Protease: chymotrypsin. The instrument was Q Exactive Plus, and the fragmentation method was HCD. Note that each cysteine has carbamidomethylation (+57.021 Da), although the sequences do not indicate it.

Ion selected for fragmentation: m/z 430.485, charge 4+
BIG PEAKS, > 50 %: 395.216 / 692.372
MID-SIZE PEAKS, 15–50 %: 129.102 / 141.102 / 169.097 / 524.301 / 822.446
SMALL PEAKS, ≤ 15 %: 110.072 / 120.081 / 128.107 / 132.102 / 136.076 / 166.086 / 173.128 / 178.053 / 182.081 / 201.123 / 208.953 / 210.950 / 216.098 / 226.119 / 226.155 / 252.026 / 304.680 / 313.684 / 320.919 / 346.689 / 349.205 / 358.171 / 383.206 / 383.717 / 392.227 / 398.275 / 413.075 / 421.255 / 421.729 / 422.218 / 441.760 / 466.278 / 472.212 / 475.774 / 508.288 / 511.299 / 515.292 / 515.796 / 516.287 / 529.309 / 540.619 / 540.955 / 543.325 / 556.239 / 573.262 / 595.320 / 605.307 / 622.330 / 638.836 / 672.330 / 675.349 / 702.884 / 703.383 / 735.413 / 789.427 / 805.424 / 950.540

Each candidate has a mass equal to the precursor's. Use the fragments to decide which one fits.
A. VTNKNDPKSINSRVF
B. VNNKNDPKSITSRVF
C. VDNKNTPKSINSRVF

Answer: A (VTNKNDPKSINSRVF). How many b and y ions match? 14 for A, 4 for B and 11 for C.

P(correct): 0.99
Labelled peaks: immonium F (120.08); y1 (166.09); a2 (173.13); b2 (201.12); internal-KND (358.17); y3 (421.26); internal-NKND (472.21); y8^2 (475.77); y4 (508.29); y9-18^2 (515.29); y9-18^2 13C (515.80); y9^2 (524.30); y14^3 (540.62); y14^3 13C (540.96); y5-17 (605.31); y5 (622.33); y11^2 (638.84); b6 (672.33); y12^2 (702.88); y12^2 13C (703.38); y6 (735.41); y7-17 (805.42); y7 (822.45); y8 (950.54)